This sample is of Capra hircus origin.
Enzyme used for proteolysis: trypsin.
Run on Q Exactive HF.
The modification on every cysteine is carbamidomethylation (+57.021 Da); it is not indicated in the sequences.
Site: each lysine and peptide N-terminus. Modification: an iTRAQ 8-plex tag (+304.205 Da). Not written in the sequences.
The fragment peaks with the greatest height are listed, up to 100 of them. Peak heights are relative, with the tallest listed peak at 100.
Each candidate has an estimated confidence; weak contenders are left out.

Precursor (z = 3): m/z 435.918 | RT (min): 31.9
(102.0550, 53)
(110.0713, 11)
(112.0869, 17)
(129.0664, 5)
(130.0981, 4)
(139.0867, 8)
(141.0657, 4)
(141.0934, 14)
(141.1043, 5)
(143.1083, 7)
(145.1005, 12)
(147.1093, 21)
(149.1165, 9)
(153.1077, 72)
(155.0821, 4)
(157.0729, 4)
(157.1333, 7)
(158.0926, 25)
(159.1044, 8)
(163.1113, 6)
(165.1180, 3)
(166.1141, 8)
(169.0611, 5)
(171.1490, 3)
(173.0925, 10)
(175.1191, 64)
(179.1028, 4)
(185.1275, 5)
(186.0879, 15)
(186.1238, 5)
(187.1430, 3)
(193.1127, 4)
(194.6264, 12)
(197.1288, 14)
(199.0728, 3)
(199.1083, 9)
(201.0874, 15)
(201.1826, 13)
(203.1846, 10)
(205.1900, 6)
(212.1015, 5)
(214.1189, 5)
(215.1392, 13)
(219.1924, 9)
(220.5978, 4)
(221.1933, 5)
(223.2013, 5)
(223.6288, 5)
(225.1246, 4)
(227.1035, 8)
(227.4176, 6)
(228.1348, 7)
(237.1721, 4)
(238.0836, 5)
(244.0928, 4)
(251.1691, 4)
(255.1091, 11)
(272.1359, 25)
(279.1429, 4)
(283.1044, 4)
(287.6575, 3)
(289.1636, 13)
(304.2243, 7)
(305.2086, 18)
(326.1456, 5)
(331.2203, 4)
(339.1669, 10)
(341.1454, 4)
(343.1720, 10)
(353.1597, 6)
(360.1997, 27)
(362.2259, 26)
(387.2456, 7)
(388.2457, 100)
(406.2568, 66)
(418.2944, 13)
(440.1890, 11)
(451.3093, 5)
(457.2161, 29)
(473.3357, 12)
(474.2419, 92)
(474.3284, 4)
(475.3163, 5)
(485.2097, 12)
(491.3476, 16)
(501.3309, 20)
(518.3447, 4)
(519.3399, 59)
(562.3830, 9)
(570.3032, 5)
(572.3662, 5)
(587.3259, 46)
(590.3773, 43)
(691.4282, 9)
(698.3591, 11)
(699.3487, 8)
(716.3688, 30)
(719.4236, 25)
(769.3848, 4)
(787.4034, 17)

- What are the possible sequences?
  TLAEINANR
Confidence: confident

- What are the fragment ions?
  y(1) 175.1191 | y(2) 289.1636 | y(3) 360.1997 | y(4) 474.2419 | y(5) 587.3259 | y(6) 716.3688 | y(7) 787.4034 | b(1) 406.2568 | b(2) 519.3399 | b(3) 590.3773 | b(4) 719.4236 | y(1)-NH3 158.0926 | y(2)-NH3 272.1359 | y(3)-NH3 343.1720 | y(4)-NH3 457.2161 | y(5)-NH3 570.3032 | y(6)-H2O 698.3591 | y(6)-NH3 699.3487 | y(7)-H2O 769.3848 | b(2)-H2O 501.3309 | b(3)-H2O 572.3662 | a(2) 491.3476 | a(3) 562.3830 | a(4) 691.4282 | int LA-CO 157.1333 | int AE-CO 173.0925 | int LA 185.1275 | int NA 186.0879 | int AE 201.0874 | int IN 228.1348 | immonium E 102.0550 | immonium R-NH3 112.0869

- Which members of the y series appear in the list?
  y1, y2, y3, y4, y5, y6 and y7.

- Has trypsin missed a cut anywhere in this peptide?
  No missed cleavages.